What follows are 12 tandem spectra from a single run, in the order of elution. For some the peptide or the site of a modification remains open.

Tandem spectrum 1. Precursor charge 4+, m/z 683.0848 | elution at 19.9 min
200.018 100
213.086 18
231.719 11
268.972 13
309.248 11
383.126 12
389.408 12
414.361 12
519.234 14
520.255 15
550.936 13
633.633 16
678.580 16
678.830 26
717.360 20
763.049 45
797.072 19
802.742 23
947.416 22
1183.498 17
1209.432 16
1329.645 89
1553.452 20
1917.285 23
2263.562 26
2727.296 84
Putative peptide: unknown

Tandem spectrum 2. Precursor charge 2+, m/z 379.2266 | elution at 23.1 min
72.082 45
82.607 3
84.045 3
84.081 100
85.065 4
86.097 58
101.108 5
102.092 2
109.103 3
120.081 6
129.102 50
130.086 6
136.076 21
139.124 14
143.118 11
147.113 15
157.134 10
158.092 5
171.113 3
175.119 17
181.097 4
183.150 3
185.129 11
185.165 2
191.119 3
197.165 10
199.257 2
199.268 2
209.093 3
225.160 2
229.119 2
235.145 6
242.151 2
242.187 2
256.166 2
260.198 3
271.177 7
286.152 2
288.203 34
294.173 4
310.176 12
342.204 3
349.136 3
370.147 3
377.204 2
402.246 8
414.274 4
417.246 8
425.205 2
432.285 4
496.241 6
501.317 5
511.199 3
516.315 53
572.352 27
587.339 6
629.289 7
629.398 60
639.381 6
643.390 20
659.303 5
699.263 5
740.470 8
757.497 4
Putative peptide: no confident match

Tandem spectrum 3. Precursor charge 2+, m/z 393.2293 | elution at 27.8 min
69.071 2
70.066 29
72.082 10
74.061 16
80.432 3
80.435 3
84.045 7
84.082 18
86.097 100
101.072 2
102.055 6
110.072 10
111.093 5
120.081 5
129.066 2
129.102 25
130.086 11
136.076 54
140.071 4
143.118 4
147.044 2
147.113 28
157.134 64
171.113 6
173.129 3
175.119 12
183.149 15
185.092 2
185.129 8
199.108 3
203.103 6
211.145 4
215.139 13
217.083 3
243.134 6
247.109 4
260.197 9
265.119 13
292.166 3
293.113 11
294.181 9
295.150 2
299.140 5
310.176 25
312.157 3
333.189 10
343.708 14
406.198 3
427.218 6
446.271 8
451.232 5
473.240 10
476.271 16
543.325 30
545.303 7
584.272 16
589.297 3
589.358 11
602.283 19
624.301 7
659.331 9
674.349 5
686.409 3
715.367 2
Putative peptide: LEPITGR (weak, 55%) / anything else (weak, 45%)
Fragment ions:
86.097: immonium L/I
543.325: y5
70.066: immonium P
74.061: immonium T
215.139: a2
175.119: y1
333.189: y3
446.271: y4
84.045: immonium E-18
102.055: immonium E
243.134: b2

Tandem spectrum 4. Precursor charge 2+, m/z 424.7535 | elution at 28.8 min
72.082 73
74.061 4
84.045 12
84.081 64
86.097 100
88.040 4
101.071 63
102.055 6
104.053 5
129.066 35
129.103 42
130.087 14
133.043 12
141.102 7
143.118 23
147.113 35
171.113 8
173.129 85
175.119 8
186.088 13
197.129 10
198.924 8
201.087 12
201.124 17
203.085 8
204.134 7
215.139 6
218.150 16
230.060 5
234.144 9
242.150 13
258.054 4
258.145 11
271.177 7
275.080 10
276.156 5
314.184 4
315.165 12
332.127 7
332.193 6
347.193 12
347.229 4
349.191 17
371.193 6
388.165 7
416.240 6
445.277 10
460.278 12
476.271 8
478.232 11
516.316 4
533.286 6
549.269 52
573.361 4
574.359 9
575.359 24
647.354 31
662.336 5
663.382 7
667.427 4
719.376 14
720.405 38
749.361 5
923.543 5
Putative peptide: KGFEIVR (weak, 60%) / anything else (weak, 40%)
Fragment ions:
86.097: immonium L/I
72.082: immonium V
84.081: immonium K-17
720.405: y6
84.045: immonium E-18
175.119: y1
663.382: y5
416.240: parent-17^2+
102.055: immonium E
332.193: y5^2+
516.316: y4

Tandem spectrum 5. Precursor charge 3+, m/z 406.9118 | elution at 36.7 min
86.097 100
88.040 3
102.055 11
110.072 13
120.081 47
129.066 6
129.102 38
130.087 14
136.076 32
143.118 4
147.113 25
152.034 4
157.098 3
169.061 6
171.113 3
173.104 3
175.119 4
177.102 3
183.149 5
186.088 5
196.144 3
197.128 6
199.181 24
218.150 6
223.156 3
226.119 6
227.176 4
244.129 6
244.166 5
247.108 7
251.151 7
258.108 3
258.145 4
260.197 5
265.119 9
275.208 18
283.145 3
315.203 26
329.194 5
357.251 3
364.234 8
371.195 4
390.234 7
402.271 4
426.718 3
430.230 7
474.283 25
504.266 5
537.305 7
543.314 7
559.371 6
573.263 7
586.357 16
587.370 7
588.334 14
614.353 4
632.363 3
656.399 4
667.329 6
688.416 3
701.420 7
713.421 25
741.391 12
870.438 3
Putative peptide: RFLGIEIDKK (strong, 90%)
Precursor error: +0.3 ppm; Backbone bonds with an ion: 5 of 9; Stretches of unproven order: R1-G4, E6-I7
Fragment ions:
86.097: immonium L/I
120.081: immonium F
129.102: y1-18
147.113: y1
474.283: b4
275.208: y2
130.087: y1-17
102.055: immonium E
390.234: y3
587.370: b5
559.371: a5
614.353: y5-18
88.040: immonium D
632.363: y5
Probable co-eluting peptide: VGIIDPAK [z=2] - b2 157.098, y2 218.150, y3 315.203, y4 430.230, y5 543.314, y6 656.399, y7 713.421

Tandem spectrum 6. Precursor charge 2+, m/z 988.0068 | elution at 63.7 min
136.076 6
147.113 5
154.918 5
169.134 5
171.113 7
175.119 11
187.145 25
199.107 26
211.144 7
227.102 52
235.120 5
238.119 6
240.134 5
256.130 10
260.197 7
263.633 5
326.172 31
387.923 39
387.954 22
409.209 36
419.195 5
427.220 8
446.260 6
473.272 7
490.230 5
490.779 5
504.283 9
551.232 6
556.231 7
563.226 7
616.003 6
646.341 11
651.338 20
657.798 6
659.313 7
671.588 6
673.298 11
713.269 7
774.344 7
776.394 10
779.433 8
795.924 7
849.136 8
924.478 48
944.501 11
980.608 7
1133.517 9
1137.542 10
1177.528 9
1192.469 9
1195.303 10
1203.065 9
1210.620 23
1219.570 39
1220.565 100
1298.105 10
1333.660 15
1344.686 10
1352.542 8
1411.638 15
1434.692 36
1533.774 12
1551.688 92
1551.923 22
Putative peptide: no confident match

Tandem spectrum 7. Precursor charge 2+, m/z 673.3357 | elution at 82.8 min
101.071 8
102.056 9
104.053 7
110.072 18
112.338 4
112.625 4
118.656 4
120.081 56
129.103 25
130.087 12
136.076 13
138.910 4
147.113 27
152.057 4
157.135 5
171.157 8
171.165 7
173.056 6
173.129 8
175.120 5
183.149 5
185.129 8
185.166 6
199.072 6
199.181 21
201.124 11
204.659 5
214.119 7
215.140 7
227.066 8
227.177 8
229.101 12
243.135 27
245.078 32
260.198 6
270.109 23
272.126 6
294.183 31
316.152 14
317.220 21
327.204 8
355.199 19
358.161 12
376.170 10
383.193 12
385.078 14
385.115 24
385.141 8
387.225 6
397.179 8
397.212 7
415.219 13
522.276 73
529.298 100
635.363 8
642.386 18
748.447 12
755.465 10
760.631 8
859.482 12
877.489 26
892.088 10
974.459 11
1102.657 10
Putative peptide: not identified

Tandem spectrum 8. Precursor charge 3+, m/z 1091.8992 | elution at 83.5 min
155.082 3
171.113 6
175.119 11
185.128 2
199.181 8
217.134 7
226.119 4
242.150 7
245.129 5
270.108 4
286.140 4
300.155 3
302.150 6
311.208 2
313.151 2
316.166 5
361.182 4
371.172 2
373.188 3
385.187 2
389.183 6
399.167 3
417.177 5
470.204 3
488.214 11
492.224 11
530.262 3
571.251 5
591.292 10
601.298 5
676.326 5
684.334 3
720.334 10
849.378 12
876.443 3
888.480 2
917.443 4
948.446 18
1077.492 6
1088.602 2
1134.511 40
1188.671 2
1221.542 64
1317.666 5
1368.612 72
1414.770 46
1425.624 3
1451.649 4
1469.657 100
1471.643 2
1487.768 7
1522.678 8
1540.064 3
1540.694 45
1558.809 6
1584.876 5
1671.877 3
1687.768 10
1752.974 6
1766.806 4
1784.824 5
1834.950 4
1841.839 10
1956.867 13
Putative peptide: AVALDPQSYFAYIYLAGINDSLGNKEEAIK (strong, 90%)
Precursor error: +4.7 ppm; Backbone bonds with an ion: 9 of 29; Stretches of unproven order: A1-V2, L4-I13, G17-I18, N19-D20, S21-L22, G23-K30
Fragment ions:
242.150: b3
1487.768: y14
171.113: b2
1558.809: y15
1317.666: y12
1834.950: y17
1671.877: y16
888.480: y8
1088.602: y10
Probable co-eluting peptide: IIDGPFATFSGEVEEVMADR [z=2] - y1 175.119, y3 361.182, y4 492.224, y5 591.292, y6 720.334, y7 849.378, y8 948.446, y9 1077.492, y10 1134.511, y11 1221.542, y12 1368.612, y13 1469.657, y14 1540.694, y15 1687.768, y16 1784.824, y17 1841.839, y18 1956.867

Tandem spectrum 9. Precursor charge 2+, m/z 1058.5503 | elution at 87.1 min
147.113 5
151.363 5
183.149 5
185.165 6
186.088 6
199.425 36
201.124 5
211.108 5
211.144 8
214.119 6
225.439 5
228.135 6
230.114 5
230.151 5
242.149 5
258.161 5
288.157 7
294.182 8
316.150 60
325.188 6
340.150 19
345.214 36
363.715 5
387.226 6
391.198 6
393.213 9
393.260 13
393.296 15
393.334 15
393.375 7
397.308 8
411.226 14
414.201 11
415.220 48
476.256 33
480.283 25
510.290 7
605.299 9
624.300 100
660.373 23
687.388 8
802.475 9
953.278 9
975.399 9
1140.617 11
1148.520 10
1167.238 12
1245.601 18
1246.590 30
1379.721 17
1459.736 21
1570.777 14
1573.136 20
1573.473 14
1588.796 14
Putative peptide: SDIVIQTLSSYEEAVSVFK at M+1 (strong, 90%)
Backbone bonds with an ion: 7 of 18; Stretches of unproven order: S1-I3, I5-Q6, T7-L8, S9-V15, S16-V17
Fragment ions:
316.150: b3
415.220: b4
480.283: y4
1459.736: y13
1245.601: y11
1570.777: y14-17
294.182: y2
288.157: a3
510.290: b5-18
387.226: a4
147.113: y1

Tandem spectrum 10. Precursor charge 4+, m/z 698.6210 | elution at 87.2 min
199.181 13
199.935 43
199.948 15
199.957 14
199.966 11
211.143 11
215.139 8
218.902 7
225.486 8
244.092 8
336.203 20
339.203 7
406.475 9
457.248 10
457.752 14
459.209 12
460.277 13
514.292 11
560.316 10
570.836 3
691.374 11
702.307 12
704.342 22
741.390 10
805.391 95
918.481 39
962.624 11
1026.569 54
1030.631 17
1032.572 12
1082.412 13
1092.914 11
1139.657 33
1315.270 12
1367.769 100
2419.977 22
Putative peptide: no reliable match

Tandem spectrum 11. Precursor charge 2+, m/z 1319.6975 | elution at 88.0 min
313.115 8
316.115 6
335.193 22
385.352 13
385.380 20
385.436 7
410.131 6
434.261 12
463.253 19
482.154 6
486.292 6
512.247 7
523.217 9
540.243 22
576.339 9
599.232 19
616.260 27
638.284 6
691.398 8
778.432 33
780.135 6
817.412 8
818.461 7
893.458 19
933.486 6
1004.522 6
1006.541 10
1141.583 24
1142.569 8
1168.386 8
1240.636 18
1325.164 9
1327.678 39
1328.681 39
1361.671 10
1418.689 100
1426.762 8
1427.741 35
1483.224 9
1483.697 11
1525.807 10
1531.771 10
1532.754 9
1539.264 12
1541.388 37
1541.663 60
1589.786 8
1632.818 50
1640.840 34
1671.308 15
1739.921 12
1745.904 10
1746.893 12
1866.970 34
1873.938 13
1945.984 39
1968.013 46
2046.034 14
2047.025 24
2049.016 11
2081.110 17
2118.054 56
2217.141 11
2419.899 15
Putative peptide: unidentified

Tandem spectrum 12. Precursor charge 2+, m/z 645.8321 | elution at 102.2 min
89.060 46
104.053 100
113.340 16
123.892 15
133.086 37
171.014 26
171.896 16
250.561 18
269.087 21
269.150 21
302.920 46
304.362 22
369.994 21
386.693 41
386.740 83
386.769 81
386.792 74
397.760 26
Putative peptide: no reliable match

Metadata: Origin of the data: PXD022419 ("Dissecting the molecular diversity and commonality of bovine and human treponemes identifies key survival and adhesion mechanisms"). Recorded for this sample: organism: Treponema phagedenis; material: cell pellet. The digesting enzyme was trypsin. Spectrometer: Q Exactive.